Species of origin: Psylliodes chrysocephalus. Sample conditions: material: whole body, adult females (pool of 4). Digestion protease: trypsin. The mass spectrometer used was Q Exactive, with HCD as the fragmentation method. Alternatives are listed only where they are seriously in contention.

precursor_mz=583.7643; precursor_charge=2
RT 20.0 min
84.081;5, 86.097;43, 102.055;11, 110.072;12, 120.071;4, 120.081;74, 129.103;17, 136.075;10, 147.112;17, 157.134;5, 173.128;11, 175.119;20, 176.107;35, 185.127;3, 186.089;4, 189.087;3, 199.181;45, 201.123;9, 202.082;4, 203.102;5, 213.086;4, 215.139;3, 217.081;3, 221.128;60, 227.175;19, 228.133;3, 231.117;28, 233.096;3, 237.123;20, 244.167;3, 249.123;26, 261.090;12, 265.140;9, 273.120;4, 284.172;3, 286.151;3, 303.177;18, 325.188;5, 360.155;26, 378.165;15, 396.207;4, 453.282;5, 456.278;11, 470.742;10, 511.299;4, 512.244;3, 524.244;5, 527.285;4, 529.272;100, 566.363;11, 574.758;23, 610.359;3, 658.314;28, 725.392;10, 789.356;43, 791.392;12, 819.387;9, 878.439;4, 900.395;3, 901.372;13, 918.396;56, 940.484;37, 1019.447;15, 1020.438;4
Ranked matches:
* FTEMEPEQR | 0.90
Modified residues: none
Error: +5.7 ppm
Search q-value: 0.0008
Organism: Psylliodes chrysocephalus
Assignments:
84.081;5 none, 86.097;43 none, 102.055;11 imm. E, 110.072;12 none, 120.071;4 none, 120.081;74 imm. F, 129.103;17 none, 136.075;10 none, 147.112;17 none, 157.134;5 none, 173.128;11 none, 175.119;20 y1, 176.107;35 none, 185.127;3 none, 186.089;4 none, 189.087;3 none, 199.181;45 none, 201.123;9 none, 202.082;4 none, 203.102;5 none, 213.086;4 none, 215.139;3 none, 217.081;3 none, 221.128;60 a2, 227.175;19 none, 228.133;3 none, 231.117;28 none, 233.096;3 internal EM-CO, 237.123;20 none, 244.167;3 none, 249.123;26 b2, 261.090;12 internal EM, 265.140;9 y4 2+, 273.120;4 none, 284.172;3 none, 286.151;3 y2-NH3, 303.177;18 y2, 325.188;5 none, 360.155;26 b3-H2O, 378.165;15 b3, 396.207;4 none, 453.282;5 none, 456.278;11 none, 470.742;10 none, 511.299;4 none, 512.244;3 y4-NH3, 524.244;5 none, 527.285;4 none, 529.272;100 y4, 566.363;11 none, 574.758;23 precursor-H2O 2+, 610.359;3 none, 658.314;28 y5, 725.392;10 none, 789.356;43 y6, 791.392;12 none, 819.387;9 none, 878.439;4 none, 900.395;3 y7-H2O, 901.372;13 y7-NH3, 918.396;56 y7, 940.484;37 none, 1019.447;15 y8, 1020.438;4 none